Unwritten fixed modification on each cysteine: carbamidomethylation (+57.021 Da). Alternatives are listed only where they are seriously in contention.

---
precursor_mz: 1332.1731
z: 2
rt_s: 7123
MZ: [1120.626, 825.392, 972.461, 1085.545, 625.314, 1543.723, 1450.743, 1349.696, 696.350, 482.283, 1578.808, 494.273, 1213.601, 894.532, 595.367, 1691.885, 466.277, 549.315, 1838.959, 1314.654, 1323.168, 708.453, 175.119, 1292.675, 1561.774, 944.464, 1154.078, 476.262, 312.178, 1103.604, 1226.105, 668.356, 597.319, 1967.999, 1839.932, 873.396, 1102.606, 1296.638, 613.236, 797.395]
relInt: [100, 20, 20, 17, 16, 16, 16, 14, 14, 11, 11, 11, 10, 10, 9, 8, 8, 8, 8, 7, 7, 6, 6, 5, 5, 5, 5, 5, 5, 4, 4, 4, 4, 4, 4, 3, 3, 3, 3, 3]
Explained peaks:
m/z 175.119: y1
m/z 312.178: y2
m/z 466.277: a5
m/z 476.262: b5-H2O
m/z 482.283: y4
m/z 494.273: b5
m/z 595.367: y5
m/z 597.319: a6
m/z 625.314: b6
m/z 668.356: a7
m/z 696.350: b7
m/z 708.453: y6
m/z 797.395: a8
m/z 825.392: b8
m/z 894.532: y7
m/z 944.464: a9
m/z 972.461: b9
m/z 1085.545: b10
m/z 1102.606: y9-H2O
m/z 1103.604: y9-NH3
m/z 1120.626: y9
m/z 1154.078: y20^2+
m/z 1213.601: b11
m/z 1226.105: y22^2+
m/z 1292.675: y11
m/z 1296.638: b12-H2O
m/z 1314.654: b12
m/z 1323.168: precursor-H2O^2+
m/z 1349.696: y12
m/z 1450.743: y13
m/z 1543.723: b15
m/z 1561.774: y14-NH3
m/z 1578.808: y14
m/z 1691.885: y15
m/z 1838.959: y16
m/z 1967.999: y17
Interpretation: LVGSHMAEFLQTGGDPEWLLGLHR (firm)
Modified residues: none
Calculated mass: 2662.3326 Da
Error: -0.4 ppm
Explained intensity: 96%
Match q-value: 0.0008
Precursor neutral mass: 2662.332 Da
Cleavage: one end was not made by the enzyme
Order not fixed by the main ion series: L1-V2, G3-S4, G14-D15, P16-E17, G21-L22

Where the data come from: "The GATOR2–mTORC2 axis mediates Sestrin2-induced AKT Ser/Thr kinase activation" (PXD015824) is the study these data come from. The sample was sourced from Homo sapiens. Digestion of the proteins employed trypsin. The fragmentation method was HCD, and the measurements were made on Orbitrap Fusion.